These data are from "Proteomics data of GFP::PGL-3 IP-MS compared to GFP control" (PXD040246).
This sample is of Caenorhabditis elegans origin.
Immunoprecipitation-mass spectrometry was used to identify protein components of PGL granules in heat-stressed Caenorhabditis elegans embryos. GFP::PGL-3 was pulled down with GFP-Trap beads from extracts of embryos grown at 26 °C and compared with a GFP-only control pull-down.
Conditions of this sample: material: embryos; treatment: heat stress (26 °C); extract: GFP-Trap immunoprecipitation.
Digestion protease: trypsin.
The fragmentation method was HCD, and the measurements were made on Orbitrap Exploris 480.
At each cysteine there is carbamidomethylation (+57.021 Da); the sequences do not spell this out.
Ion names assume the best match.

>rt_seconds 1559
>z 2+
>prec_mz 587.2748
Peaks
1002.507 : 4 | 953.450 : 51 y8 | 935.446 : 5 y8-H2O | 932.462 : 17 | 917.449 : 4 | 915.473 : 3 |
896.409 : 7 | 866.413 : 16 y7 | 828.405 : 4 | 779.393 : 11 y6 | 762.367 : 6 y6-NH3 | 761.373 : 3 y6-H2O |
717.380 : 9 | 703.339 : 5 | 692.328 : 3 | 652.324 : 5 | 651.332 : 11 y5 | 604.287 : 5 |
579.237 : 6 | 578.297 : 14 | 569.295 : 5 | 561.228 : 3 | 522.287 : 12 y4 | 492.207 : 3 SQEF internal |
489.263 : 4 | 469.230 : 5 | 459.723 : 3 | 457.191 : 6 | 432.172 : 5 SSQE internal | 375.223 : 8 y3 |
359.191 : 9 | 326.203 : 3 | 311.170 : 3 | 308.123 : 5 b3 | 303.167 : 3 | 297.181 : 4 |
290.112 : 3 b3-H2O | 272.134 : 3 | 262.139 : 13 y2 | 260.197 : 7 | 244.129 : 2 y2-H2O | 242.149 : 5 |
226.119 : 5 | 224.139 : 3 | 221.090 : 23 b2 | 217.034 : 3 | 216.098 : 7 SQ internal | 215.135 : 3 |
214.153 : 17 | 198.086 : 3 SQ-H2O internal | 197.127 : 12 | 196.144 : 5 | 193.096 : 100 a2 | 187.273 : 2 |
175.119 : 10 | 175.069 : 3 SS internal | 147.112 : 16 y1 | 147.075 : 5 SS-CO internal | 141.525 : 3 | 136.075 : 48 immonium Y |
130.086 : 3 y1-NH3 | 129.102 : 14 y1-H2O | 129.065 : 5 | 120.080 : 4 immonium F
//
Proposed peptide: GYSSQEFIDK
Confidence in the match: secure
Competing matches: none in contention
Modifications: none
Molecular formula: C52H76N12O19
Error: +0.1 ppm
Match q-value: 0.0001
Source protein: Alpha-1,4 glucan phosphorylase (pygl-1, Q9N5U1)
Residues the ladder does not order: G1-Y2